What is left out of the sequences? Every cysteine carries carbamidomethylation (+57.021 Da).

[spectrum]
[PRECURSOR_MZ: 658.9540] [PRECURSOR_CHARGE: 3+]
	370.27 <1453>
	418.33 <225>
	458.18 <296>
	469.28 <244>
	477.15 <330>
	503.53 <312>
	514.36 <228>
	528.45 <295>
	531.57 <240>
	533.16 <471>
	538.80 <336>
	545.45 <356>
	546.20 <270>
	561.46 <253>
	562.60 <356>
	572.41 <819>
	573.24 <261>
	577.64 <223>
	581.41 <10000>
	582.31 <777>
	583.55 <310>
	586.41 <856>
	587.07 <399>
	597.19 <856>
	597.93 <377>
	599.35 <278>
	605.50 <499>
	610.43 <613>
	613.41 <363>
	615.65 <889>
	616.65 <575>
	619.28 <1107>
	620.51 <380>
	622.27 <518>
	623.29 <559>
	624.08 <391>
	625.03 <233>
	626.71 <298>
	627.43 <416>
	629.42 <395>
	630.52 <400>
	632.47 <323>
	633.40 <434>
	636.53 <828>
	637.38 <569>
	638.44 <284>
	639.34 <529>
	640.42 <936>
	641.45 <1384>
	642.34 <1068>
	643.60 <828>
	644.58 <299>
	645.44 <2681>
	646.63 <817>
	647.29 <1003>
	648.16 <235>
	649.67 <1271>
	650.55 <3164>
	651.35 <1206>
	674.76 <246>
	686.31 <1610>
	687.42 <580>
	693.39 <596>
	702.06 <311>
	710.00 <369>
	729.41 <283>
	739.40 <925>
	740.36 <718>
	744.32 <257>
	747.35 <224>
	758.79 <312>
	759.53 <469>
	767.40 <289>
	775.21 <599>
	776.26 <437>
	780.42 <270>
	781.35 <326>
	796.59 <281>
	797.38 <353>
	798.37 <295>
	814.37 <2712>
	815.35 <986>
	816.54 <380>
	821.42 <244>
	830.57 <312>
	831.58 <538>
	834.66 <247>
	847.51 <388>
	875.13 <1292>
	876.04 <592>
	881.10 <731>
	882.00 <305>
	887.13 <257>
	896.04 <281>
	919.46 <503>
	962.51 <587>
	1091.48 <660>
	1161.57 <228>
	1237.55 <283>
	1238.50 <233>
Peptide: DVNEDLQPDQQADDSTGK (confidence 0.99)
Formula: C78H123N23O37
Calculated mass: 1973.8450 Da
Explained intensity: 32%
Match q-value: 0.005
Neutral mass: 1973.840 Da
Peak identities: 581.41 y11++, 814.37 b7+, 645.44 y12++, 686.31 b6+, 815.35 b7+ isotope, 636.53 y12-H2O++, 572.41 y11-H2O++, 687.42 b6+ isotope, 622.27 y6+, 458.18 b4+, 821.42 y8+, 1161.57 y11+

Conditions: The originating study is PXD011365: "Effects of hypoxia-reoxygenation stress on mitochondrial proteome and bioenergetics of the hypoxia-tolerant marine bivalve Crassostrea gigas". Sample organism: Magallana gigas. Recorded for this sample: material: gill mitochondria; extract: phosphoprotein-enriched mitochondrial proteins. Peptides were produced with trypsin as the protease. Fragment m/z values are accurate only to about 0.5.